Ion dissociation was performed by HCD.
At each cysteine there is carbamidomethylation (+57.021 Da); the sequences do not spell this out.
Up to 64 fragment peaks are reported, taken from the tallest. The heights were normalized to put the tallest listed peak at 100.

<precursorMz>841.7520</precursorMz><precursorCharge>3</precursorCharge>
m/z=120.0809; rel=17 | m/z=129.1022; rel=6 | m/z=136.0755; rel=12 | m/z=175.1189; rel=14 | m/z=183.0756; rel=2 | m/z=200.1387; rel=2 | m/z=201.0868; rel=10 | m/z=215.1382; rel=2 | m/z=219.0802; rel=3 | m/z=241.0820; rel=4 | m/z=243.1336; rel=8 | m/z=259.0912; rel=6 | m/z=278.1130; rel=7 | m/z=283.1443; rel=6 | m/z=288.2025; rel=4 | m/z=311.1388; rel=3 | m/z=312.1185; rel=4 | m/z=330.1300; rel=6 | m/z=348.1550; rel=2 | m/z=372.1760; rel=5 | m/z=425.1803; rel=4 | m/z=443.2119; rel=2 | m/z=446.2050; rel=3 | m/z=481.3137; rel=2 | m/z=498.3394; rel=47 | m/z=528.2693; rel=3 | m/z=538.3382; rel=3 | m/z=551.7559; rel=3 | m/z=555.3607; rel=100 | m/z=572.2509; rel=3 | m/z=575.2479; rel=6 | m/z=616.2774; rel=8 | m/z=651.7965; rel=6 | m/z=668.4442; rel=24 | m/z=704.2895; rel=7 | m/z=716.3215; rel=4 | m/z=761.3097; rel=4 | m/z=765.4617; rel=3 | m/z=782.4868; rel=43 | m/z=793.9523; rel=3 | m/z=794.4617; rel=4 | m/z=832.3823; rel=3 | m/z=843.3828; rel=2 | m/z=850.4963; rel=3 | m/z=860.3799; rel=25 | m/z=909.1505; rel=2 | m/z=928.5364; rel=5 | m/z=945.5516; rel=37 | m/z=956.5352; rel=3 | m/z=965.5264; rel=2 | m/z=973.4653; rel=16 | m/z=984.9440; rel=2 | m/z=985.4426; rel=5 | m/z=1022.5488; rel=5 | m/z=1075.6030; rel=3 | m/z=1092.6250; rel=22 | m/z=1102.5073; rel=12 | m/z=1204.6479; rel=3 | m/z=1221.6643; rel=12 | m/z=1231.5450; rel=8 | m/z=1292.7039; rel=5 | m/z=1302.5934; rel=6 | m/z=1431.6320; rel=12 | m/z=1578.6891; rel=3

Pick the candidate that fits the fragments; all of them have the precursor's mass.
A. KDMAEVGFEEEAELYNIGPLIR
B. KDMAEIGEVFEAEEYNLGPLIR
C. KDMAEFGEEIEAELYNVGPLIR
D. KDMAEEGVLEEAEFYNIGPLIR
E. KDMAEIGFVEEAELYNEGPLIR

Final answer: D, KDMAEEGVLEEAEFYNIGPLIR. Matches among the b and y ions: 11 for A, 12 for B, 7 for C, 26 for D and 7 for E.

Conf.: 0.99
Fragment assignments:
120.0809 → immonium F
136.0755 → immonium Y
175.1189 → y1
183.0756 → int. AE-H2O
201.0868 → int. AE
215.1382 → int. LE-CO
241.0820 → int. EE-H2O
243.1336 → int. LE
259.0912 → int. EE
278.1130 → int. YN
283.1443 → int. FY-CO
288.2025 → y2
311.1388 → int. FY
312.1185 → int. AEE-H2O
330.1300 → int. AEE
348.1550 → int. AEF
372.1760 → int. LEE
425.1803 → int. FYN
443.2119 → int. LEEA
446.2050 → b4
481.3137 → y4-NH3
498.3394 → y4
538.3382 → y5-NH3
551.7559 → b10^2
555.3607 → y5
575.2479 → b5
616.2774 → b11^2
651.7965 → b12^2
668.4442 → y6
704.2895 → b6
716.3215 → b13^2
761.3097 → b7
765.4617 → y7-NH3
782.4868 → y7
832.3823 → a8
860.3799 → b8
945.5516 → y8
973.4653 → b9
984.9440 → b17^2
985.4426 → b17^2 13C
1075.6030 → y9-NH3
1092.6250 → y9
1102.5073 → b10
1204.6479 → y10-NH3
1221.6643 → y10
1231.5450 → b11
1292.7039 → y11
1302.5934 → b12
1431.6320 → b13
1578.6891 → b14